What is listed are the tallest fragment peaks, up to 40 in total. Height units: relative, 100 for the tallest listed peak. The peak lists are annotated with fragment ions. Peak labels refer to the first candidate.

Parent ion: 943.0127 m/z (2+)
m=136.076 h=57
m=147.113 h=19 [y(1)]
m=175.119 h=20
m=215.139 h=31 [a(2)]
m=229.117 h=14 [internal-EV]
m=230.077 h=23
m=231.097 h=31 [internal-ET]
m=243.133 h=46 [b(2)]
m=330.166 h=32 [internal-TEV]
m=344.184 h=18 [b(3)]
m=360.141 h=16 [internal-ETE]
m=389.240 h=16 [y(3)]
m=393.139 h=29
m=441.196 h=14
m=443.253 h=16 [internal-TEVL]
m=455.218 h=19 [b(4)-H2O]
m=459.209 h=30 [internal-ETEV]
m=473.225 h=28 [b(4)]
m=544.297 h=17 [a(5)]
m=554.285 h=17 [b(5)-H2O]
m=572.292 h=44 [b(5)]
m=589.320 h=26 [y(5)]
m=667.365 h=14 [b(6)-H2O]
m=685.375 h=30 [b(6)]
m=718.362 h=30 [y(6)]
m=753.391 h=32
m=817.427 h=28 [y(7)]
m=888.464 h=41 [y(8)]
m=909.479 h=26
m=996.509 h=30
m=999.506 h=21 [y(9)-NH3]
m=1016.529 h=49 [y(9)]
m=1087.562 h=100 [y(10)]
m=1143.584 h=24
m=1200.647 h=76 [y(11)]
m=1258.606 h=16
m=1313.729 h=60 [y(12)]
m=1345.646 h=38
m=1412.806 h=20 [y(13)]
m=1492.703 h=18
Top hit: IETEVLLAQAVEAELEK [99%]
Mods: none | Monoisotopic mass: 1884.0092 Da | Matched intensity: 73% | Taxon: Ectocarpus siliculosus | Precursor neutral mass: 1884.011 Da

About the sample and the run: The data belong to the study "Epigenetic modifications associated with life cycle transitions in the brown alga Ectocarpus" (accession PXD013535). The sample was sourced from Ectocarpus siliculosus. Conditions of this sample: strain: Ec32; material: histones from isolated nuclei; extract: acid-extracted histones, SDS-PAGE gel band, protease digest. The protease used was trypsin. Instrument = Q Exactive HF-X; fragmentation = HCD.